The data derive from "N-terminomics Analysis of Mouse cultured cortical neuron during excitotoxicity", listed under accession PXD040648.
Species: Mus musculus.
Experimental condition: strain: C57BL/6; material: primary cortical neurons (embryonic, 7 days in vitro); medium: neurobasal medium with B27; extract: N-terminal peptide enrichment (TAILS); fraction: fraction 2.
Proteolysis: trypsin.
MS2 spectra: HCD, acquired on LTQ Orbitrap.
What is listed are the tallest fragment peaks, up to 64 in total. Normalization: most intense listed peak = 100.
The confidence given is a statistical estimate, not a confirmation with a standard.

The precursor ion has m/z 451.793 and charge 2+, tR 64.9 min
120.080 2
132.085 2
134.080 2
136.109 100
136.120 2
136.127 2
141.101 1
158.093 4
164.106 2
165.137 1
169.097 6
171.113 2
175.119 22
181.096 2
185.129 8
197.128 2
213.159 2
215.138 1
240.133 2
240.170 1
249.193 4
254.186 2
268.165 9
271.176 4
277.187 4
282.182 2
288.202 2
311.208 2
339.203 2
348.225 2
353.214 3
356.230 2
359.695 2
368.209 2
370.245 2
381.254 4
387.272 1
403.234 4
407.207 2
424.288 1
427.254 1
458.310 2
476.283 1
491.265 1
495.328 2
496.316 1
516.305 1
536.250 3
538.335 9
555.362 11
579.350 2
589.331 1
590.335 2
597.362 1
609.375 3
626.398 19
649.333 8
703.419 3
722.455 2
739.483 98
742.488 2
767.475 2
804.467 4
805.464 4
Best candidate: (me2+4)-MIAPAVLR (90%)
Share of listed intensity explained: 81%
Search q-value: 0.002
Taxon: Mus musculus
Residues whose order the peaks leave open: none
Ion assignments: y1+ = 175.12, y2+ = 288.20, y3+ = 387.27, y4+ = 458.31, y5+ = 555.36, y6+ = 626.40, y7+ = 739.48, y7++ = 370.25, b1+ = 164.11, b2+ = 277.19, b3+ = 348.23, y1-NH3+ = 158.09, y2-NH3+ = 271.18, y5-NH3+ = 538.34, y6-NH3+ = 609.38, y7-NH3+ = 722.46, a1+ = 136.11, a2+ = 249.19, internal AP-CO = 141.10, internal AP = 169.10, internal AV = 171.11, internal IA = 185.13, internal VL = 213.16, internal APA = 240.13, internal PAV = 268.17, internal IAP = 282.18, internal APAV = 339.20